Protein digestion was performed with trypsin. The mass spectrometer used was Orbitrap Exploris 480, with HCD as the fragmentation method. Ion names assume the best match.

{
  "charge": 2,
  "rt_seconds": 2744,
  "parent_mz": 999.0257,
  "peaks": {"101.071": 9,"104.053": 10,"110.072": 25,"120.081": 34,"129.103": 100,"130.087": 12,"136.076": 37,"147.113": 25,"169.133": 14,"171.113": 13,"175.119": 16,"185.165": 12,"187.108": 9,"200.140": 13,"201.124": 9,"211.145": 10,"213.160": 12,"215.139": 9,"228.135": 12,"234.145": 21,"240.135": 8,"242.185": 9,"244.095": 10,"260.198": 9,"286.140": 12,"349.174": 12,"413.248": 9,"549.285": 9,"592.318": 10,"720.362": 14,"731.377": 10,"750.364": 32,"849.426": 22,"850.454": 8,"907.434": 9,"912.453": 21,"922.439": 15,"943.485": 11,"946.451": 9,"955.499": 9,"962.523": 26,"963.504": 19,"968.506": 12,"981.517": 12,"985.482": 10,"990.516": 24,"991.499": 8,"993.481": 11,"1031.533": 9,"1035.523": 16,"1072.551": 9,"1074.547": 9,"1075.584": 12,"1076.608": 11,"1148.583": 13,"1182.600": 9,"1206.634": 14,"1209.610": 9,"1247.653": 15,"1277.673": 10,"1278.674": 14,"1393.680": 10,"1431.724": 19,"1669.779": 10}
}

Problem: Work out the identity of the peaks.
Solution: 104.053 = immonium M, 120.081 = immonium F, 129.103 = y1-H2O+, 130.087 = y1-NH3+, 147.113 = y1+, 234.145 = y2+, 242.185 = b2+, 349.174 = y3+, 549.285 = y5+, 720.362 = b6+, 750.364 = y7+, 849.426 = y8+, 922.439 = b8+, 962.523 = y9+, 990.516 = precursor-NH3++, 1035.523 = b9+, 1075.584 = y10+, 1148.583 = b10+, 1206.634 = y11+, 1247.653 = b11+, 1277.673 = y12+, 1278.674 = y12+ 13C, 1431.724 = b13-NH3+

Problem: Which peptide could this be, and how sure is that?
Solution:
1) KLSFEDAMILVSNSLDSK	near certain

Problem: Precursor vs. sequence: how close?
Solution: The calculated m/z comes out at 999.0166, for an error of +9.1 ppm.

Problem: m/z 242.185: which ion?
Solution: Ion b2+ is the peak at m/z 242.185: the first 2 residues (KL), charge 1+.